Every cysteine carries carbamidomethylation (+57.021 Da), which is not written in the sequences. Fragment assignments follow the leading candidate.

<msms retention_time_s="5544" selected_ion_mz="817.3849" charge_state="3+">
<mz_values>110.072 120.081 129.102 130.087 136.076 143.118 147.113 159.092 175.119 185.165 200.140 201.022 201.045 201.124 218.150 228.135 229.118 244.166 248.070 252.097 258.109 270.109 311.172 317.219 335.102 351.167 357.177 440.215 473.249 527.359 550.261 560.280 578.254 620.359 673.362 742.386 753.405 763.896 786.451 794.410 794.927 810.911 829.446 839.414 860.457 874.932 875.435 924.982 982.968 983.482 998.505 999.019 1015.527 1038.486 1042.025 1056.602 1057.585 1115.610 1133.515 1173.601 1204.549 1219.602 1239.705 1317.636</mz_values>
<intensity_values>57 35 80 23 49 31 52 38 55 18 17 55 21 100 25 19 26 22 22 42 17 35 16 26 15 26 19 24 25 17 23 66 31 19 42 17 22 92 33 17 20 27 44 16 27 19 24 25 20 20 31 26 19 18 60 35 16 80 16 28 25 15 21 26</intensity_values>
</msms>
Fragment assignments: 110.072 = H immonium, 120.081 = F immonium, 136.076 = Y immonium, 175.119 = y(1), 201.124 = a(2), 229.118 = b(2), 357.177 = b(3), 473.249 = y(4), 560.280 = y(5), 673.362 = y(6), 786.451 = y(7), 839.414 = y(14)++, 874.932 = y(15)++, 875.435 = y(15)++ isotope, 982.968 = y(17)++, 1038.486 = y(18)-H2O++, 1173.601 = y(10)
Best hit: DIQETDAGFYHCQVLISPSNR (confident, 99%)
Chemical formula: C105H160N30O36S
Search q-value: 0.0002
Source protein: Ig-like domain-containing protein (GEV33_010186, A0A8J6L6W2)
Organism: Tenebrio molitor
Stretches of unproven order: D1-I2, T5-D6, G8-H11, C12-V14, P18-N20

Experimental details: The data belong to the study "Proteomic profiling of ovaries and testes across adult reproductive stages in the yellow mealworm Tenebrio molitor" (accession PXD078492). The sample analysed here came from Tenebrio molitor. Conditions of this sample: material: ovary; time: 1 days post-eclosion. The digestion used trypsin. Tandem mass spectra were obtained on Q Exactive HF by means of HCD fragmentation.